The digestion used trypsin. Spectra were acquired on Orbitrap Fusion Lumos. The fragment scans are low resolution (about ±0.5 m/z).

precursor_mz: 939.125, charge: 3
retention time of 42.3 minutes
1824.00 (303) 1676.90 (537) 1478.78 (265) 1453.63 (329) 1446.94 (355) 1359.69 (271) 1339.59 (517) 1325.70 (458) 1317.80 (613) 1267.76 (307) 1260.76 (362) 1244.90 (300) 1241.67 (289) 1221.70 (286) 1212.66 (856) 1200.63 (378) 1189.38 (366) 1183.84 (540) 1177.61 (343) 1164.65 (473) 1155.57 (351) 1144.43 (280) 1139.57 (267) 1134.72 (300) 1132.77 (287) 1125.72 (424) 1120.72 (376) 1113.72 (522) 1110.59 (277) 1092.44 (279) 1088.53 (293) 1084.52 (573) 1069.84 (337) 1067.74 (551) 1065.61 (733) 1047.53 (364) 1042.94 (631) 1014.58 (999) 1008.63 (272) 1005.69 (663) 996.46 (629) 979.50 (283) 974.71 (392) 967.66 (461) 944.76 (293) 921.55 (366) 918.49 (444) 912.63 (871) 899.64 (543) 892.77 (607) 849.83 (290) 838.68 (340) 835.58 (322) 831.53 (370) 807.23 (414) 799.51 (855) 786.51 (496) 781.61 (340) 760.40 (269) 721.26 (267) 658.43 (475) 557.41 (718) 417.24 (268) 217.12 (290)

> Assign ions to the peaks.
| m/z | ion |
|---|---|
| 557.41 | y5 |
| 658.43 | y6 |
| 786.51 | y7 |
| 899.64 | y8 |
| 1014.58 | y9 |
| 1113.72 | y10 |
| 1260.76 | y11 |
| 1317.80 | y12 |
| 1446.94 | y13 |
| 781.61 | y14++ |
| 1676.90 | y15 |
| 1824.00 | y16 |
| 912.63 | y16++ |
| 1005.69 | y17++ |
| 1134.72 | y19++ |
| 417.24 | b4 |
| 1139.57 | b9 |
| 217.12 | a2 or y2-NH3 |

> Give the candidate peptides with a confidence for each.
LMTAMEEWFDDEGFVDIKTPLISK
Probability correct: 0.99

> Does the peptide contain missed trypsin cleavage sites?
Missed after K18; count 1.

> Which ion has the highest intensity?
At m/z 1014.58 the ion is y9, which denotes the last 9 residues (DIKTPLISK), charge 1+.